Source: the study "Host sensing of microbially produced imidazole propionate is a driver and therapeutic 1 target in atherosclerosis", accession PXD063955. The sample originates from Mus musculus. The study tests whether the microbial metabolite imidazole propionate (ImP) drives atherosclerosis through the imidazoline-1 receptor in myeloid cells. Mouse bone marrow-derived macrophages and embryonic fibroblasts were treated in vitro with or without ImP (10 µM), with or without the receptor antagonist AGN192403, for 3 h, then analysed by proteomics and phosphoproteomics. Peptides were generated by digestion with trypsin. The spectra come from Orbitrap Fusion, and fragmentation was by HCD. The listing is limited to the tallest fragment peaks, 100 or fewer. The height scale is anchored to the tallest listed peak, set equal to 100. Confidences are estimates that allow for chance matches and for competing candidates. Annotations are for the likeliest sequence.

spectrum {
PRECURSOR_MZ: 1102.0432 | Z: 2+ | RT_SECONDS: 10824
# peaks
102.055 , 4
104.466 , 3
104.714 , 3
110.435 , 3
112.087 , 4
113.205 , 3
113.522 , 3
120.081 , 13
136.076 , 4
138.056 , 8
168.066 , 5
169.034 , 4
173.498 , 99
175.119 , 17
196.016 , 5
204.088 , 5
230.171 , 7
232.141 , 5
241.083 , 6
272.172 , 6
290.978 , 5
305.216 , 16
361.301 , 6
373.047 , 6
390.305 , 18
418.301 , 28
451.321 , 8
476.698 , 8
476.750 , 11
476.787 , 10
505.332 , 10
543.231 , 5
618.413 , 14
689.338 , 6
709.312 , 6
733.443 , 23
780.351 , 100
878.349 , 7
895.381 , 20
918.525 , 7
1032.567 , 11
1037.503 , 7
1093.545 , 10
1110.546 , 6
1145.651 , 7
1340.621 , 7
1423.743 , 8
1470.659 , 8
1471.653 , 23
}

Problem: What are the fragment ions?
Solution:
| m/z | ion |
|---|---|
| 780.351 | y6 |
| 418.301 | b1 |
| 733.443 | b4 |
| 895.381 | y7 |
| 390.305 | a1 |
| 175.119 | y1 |
| 305.216 | intact tag |
| 618.413 | b3 |
| 1032.567 | b7 |
| 505.332 | b2 |
| 1470.659 | y12 |
| 1423.743 | b10 |
| 918.525 | b6 |
| 878.349 | y7-NH3 |
| 1145.651 | b8 |
| 709.312 | y5 |
| 112.087 | Imm-R-NH3 |
| 136.076 | Imm-Y |

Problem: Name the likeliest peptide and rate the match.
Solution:
#1 [+304.2071]-LSLDGQNIYN[+0.9840]AC[+57.0215]C[+57.0215]TLR	99%

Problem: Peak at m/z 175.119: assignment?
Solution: The identity of the m/z 175.119 peak is y1: the last residue (R), charge 1+.